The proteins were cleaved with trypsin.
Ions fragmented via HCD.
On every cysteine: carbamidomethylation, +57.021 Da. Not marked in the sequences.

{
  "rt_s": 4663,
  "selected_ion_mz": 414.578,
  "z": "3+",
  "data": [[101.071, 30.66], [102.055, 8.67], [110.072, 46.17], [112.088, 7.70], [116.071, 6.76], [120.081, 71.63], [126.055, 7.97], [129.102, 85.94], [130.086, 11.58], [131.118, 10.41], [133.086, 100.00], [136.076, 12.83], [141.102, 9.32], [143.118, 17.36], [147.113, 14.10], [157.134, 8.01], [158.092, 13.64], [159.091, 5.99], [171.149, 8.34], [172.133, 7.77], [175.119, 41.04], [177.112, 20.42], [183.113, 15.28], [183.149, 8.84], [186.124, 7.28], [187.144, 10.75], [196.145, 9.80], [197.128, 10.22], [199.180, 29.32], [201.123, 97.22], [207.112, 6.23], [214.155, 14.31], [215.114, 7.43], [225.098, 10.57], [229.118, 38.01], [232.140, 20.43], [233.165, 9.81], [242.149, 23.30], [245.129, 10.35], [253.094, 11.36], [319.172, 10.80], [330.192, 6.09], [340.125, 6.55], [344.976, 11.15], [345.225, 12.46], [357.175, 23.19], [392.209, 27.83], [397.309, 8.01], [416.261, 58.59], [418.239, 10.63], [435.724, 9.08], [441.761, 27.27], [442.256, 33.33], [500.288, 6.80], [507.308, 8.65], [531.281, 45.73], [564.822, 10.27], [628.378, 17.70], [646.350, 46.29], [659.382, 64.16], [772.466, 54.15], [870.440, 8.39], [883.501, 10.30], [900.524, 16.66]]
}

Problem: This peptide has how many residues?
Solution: Residues: 11.

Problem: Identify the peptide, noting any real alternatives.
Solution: IDIQIKDAIGR
How sure: 99%
Close rivals: none close

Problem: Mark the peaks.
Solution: 101.071 Imm-Q, 112.088 Imm-R-NH3, 158.092 y1-NH3, 175.119 y1, 201.123 a2, 215.114 y2-NH3, 229.118 b2, 232.140 y2, 242.149 int. AIG, 330.192 y6 2+, 345.225 y3, 357.175 int. DIQ, 416.261 y4, 441.761 y8-H2O 2+, 442.256 y8-NH3 2+, 507.308 y9 2+, 564.822 y10 2+, 659.382 y6, 772.466 y7, 883.501 y8-NH3, 900.524 y8

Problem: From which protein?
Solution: Threonine--tRNA ligase 1, cytoplasmic (TARS1, P26639), residues 544 to 554.

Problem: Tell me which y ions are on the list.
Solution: y1, y2, y3, y4, y6, y7, y8, y9 and y10.

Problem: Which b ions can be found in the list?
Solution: b2.

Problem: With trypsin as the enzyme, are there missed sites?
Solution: 1, namely after K6.